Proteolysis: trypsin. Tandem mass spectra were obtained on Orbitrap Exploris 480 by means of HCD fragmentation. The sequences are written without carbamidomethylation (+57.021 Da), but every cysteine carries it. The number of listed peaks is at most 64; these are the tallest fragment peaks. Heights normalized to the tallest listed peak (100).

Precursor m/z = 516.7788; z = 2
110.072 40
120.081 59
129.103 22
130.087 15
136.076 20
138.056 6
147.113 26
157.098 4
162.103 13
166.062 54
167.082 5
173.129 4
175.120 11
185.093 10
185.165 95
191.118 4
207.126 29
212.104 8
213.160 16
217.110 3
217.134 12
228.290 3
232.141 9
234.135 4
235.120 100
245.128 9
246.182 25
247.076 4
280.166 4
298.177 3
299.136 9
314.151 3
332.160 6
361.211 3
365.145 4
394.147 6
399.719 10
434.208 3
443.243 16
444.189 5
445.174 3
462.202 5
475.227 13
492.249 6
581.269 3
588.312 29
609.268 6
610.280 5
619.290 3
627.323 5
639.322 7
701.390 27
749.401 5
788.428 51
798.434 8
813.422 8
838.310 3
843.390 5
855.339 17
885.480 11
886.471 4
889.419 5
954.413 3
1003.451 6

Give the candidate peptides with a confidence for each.
  FPSIINEGR	0.99

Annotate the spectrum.
120.081 → imm F
788.428 → y7
588.312 → y5
701.390 → y6
443.243 → y8++
475.227 → y4
217.134 → a2
175.120 → y1
885.480 → y8
245.128 → b2
232.141 → y2
332.160 → b3
280.166 → internal-PSI-H2O
298.177 → internal-PSI
314.151 → b3-H2O

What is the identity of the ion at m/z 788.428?
You are looking at y7 at m/z 788.428, which corresponds to the last 7 residues (SIINEGR), charge 1+.

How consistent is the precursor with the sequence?
Using the theoretical m/z of 516.7773, one obtains an error of +3.0 ppm.

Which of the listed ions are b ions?
b2 and b3.

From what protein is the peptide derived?
Heat shock protein 25.4 (100141506, B0ZT34), residues 70 to 78.